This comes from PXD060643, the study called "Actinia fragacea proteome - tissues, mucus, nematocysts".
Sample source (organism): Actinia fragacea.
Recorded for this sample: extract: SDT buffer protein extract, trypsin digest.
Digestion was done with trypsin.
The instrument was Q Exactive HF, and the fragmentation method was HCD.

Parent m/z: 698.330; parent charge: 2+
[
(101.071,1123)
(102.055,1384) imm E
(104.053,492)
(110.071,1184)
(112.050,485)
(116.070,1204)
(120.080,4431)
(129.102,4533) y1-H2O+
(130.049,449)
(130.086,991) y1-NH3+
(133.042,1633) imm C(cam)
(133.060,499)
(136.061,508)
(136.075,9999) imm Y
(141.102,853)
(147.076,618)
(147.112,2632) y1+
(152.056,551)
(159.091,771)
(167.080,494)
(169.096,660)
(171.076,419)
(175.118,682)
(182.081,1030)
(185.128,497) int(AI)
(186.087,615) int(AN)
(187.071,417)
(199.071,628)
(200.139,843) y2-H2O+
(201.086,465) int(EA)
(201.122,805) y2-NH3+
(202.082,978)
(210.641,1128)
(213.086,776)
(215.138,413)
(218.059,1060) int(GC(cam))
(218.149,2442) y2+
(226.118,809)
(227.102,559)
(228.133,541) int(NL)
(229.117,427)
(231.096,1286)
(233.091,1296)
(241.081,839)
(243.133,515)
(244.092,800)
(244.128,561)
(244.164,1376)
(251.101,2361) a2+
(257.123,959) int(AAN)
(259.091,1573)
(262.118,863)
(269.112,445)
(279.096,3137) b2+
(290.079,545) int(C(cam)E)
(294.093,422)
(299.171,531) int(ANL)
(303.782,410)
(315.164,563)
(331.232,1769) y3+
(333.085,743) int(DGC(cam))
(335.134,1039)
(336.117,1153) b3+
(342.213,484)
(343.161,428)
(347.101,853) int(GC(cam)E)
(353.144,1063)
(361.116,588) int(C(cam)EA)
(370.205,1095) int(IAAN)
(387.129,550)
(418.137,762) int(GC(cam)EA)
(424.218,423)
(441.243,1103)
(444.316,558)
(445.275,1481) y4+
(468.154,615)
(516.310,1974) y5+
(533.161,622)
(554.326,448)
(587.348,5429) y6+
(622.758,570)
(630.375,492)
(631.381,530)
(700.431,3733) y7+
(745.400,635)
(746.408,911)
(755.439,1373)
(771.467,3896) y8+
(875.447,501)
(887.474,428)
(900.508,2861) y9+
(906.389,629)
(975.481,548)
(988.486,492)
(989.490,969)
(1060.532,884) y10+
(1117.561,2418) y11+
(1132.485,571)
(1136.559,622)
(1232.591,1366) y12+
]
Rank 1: YDGC(cam)EAIAANLAK
How sure: confident
PTMs: carbamidomethylation on C4
Molecular formula: C59H94N16O21S
Bonds covered: 12 of 12
Order taken from the database: none